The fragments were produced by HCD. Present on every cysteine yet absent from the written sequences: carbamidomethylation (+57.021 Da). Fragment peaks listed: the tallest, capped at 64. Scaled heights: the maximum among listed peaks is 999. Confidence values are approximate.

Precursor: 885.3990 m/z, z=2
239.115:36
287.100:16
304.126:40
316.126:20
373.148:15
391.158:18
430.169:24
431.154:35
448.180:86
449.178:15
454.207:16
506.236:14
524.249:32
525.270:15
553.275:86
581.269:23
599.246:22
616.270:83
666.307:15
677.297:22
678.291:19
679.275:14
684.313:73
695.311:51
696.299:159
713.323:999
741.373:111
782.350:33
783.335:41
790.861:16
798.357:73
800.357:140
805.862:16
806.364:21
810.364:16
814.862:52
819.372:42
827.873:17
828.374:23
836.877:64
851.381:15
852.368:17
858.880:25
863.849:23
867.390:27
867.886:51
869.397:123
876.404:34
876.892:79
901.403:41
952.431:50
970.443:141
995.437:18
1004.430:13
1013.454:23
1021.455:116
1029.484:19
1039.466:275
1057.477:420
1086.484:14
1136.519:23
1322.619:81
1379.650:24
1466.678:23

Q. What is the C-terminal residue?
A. Asparagine, i.e. N.

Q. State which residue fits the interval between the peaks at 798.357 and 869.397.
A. The residue mass of alanine (A) is 71.037, which matches the gap of 71.040.

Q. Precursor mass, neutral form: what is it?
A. Applying (m/z − 1.00728) × 2 yields 1768.783 Da.

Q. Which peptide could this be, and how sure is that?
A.
  THTNVMNATSPPAGSNGN	99%

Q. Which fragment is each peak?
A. 239.12 is b2, 287.10 is y3-NH3, 304.13 is y3, 316.13 is internal-GSNG, 373.15 is y4-H2O, 391.16 is y4, 430.17 is y5-H2O, 431.15 is y5-NH3, 448.18 is y5, 454.21 is b4, 524.25 is internal-PPAGSN, 553.28 is b5, 599.25 is y7-NH3, 616.27 is y7, 666.31 is b6-H2O, 684.31 is b6, 695.31 is y8-H2O, 696.30 is y8-NH3, 713.32 is y8, 782.35 is y9-H2O, 783.34 is y9-NH3, 790.86 is b16++, 798.36 is b7, 800.36 is y9, 810.36 is b17-H2O++, 819.37 is b17++, 851.38 is b8-H2O, 852.37 is b8-NH3, 869.40 is b8, 876.89 is precursor-NH3++, 901.40 is y10, 952.43 is b9-H2O, 970.44 is b9, 1029.48 is a10, 1039.47 is b10-H2O, 1057.48 is b10, 1086.48 is y12, 1136.52 is b11-H2O, 1322.62 is b13, 1379.65 is b14, 1466.68 is b15

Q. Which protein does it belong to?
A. WD repeat-containing protein 20 (WDR20, Q8TBZ3), residues 399 to 416.